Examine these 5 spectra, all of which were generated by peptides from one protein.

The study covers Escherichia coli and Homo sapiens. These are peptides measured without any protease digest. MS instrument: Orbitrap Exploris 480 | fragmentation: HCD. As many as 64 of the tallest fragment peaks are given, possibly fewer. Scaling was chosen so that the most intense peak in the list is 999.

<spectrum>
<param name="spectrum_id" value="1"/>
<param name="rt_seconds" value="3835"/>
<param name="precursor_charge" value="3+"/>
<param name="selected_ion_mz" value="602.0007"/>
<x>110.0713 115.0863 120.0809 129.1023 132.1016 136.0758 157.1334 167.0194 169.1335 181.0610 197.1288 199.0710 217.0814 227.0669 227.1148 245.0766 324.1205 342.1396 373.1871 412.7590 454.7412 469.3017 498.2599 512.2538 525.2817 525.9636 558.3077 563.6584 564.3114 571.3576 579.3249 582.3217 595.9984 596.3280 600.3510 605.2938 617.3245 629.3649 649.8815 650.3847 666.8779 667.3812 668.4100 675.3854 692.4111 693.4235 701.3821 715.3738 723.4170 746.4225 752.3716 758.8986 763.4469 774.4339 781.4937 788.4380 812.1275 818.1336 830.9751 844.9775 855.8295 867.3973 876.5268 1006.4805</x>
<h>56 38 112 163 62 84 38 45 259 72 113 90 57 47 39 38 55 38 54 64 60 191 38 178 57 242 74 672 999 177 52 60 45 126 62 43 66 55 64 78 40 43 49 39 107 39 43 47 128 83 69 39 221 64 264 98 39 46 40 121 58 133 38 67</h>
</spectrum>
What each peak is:
mz,ion
120.0809,F immonium
132.1016,y1+
342.1396,b3-NH3+
469.3017,y8++
512.2538,b8++
563.6584,y14+++
571.3576,y5+
595.9984,prec-H2O+++
596.3280,prec-NH3+++
600.3510,y10++
617.3245,b10++
649.8815,y11++
650.3847,y11++ M+1
715.3738,b12++
723.4170,y12++
752.3716,b6+
758.8986,b13++
781.4937,y7+
844.9775,y14++
867.3973,b7+
1006.4805,b8-NH3+
Hits:
1) DSRFVFDRPLPVSRL (0.99)

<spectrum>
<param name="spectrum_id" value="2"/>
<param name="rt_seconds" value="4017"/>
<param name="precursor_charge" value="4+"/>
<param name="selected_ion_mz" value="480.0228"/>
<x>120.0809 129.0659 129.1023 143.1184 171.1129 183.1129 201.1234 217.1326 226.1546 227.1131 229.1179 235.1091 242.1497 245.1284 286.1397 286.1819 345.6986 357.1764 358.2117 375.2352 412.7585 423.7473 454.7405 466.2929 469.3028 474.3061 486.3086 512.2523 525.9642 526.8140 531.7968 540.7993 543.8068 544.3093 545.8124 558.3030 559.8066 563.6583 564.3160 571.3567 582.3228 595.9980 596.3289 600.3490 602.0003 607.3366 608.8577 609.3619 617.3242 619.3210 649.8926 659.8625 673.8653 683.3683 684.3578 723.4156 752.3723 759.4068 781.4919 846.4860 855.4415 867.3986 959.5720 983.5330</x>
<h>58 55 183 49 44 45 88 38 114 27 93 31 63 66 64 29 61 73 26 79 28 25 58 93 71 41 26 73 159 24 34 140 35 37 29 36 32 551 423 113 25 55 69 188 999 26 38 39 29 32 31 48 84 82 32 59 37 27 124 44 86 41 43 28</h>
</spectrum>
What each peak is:
mz,ion
120.0809,F immonium
201.1234,a2+
229.1179,b2+
286.1819,y5++
358.2117,y3-NH3+
375.2352,y3+
469.3028,y8++
474.3061,y4+
526.8140,y9++
563.6583,y14+++
571.3567,y5+
595.9980,b15+++
596.3289,b15+++ M+1
600.3490,y10++
602.0003,y15+++
617.3242,b10++
619.3210,b5+
673.8653,b11++
723.4156,y12++
781.4919,y7+
Hits:
1) LDSRFVFDRPLPVSRL (0.99)

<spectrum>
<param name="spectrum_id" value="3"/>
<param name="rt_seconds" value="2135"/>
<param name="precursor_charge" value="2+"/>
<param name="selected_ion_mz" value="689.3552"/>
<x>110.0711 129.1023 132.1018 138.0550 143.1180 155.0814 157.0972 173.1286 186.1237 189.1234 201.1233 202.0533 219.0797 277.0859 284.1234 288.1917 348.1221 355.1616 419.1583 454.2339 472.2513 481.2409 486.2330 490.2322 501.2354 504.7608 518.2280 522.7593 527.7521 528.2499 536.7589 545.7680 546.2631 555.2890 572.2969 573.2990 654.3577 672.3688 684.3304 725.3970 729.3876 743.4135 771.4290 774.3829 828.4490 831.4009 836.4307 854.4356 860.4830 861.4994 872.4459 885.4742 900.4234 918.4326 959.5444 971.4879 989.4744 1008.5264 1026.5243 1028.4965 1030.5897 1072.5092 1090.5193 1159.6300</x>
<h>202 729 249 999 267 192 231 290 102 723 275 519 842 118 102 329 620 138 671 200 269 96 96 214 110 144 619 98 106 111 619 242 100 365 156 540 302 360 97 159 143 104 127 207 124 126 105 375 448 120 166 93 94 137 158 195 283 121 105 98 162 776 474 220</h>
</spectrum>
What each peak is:
mz,ion
129.1023,VG-CO internal
132.1018,y1+
155.0814,b2-CH4SO+
157.0972,VG internal
173.1286,TV-CO internal
189.1234,y2+
201.1233,TV internal
219.0797,b2+
277.0859,M(ox)E internal
284.1234,b3-CH4SO+
288.1917,y3+
348.1221,b3+
355.1616,b4-CH4SO+
419.1583,b4+
486.2330,b10-H2O++
490.2322,a5+
518.2280,b5+
536.7589,b11-H2O++
545.7680,b11++
774.3829,b7+
831.4009,b8+
854.4356,b9-CH4SO+
860.4830,y9+
900.4234,b9-H2O+
918.4326,b9+
959.5444,y10+
989.4744,b10+
1026.5243,b11-CH4SO+
1030.5897,y11+
1072.5092,b11-H2O+
1090.5193,b11+
1159.6300,y12+
Hits:
1) AM(ox)EAVKQGSATVGL (0.99)

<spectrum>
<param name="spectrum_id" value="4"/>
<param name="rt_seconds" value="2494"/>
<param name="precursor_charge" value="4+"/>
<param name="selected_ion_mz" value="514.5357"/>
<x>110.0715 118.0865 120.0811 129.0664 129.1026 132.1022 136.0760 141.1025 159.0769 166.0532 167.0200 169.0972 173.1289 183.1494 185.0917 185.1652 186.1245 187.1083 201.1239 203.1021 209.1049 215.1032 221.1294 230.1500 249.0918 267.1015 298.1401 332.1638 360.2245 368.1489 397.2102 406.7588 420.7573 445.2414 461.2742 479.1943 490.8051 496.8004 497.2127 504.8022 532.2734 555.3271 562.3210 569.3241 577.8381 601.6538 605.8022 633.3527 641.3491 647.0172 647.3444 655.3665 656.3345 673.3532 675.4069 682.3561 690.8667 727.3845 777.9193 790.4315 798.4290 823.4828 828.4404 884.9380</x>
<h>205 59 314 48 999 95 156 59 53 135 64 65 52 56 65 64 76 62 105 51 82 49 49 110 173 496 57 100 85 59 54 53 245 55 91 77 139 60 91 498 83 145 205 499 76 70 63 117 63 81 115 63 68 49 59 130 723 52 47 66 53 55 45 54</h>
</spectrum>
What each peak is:
mz,ion
118.0865,y1+
215.1032,y2-NH3+
298.1401,PAE internal
360.2245,y3+
420.7573,b7++
445.2414,TTKN internal
461.2742,y4+
504.8022,b9++
562.3210,y5+
569.3241,b10++
633.3527,b11++
675.4069,y6+
682.3561,b12-NH3++
690.8667,b12++
790.4315,y7+
823.4828,b7-NH3+
Hits:
1) RALRETLPAEQDLTTKNV (0.99)

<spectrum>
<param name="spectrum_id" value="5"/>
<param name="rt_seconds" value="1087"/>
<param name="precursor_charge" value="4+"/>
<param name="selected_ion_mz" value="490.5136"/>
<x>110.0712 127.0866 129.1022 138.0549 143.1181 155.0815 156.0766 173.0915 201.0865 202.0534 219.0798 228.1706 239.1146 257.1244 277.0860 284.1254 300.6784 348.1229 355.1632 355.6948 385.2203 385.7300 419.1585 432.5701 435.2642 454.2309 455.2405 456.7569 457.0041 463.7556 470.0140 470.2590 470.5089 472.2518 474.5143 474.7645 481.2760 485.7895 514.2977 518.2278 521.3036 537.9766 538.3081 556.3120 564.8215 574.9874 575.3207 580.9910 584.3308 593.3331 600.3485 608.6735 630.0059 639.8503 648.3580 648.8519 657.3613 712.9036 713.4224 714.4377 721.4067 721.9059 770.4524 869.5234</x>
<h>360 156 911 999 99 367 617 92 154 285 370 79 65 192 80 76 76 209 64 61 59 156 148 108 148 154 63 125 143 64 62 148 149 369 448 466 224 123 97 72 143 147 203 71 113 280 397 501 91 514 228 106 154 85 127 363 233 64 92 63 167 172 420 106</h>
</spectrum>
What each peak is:
mz,ion
110.0712,H immonium
155.0815,b2-CH4SO+
156.0766,y1+
173.0915,AT internal
201.0865,EA internal
219.0798,b2+
228.1706,VK internal
239.1146,y2-H2O+
257.1244,y2+
277.0860,M(ox)E internal
284.1254,b3-CH4SO+
300.6784,y5++
348.1229,b3+
355.1632,b4-CH4SO+
385.2203,y3+
385.7300,y7++
419.1585,b4+
435.2642,y8++
454.2309,b5-CH4SO+
472.2518,y4+
474.5143,prec-CH4SO++++
474.7645,prec-CH4SO++++ M+1
481.2760,y14+++
485.7895,y9++
514.2977,y15+++
518.2278,b5+
521.3036,y10++
537.9766,y16+++
538.3081,y16+++ M+1
556.3120,y11-NH3++
564.8215,y11++
580.9910,y17+++
584.3308,y12-H2O++
593.3331,y12++
600.3485,y5+
630.0059,y18+++
648.3580,y13-H2O++
648.8519,y13-NH3++
657.3613,y13++
712.9036,y14-NH3++
721.4067,y14++
721.9059,y14++ M+1
770.4524,y7+
869.5234,y8+
Hits:
1) AM(ox)EAVKQGSATVGLKSKTH (0.99)

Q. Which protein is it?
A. Proteasome subunit alpha type-1 (PSMA1, P25786, Homo sapiens).

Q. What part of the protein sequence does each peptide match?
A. AMEAVKQGSATVGL (25-38), AMEAVKQGSATVGLKSKTH (25-43), LDSRFVFDRPLPVSRL (93-108), DSRFVFDRPLPVSRL (94-108), RALRETLPAEQDLTTKNV (193-210).

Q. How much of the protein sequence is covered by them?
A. The peptides include 53 of the 263 residues of the protein (20%).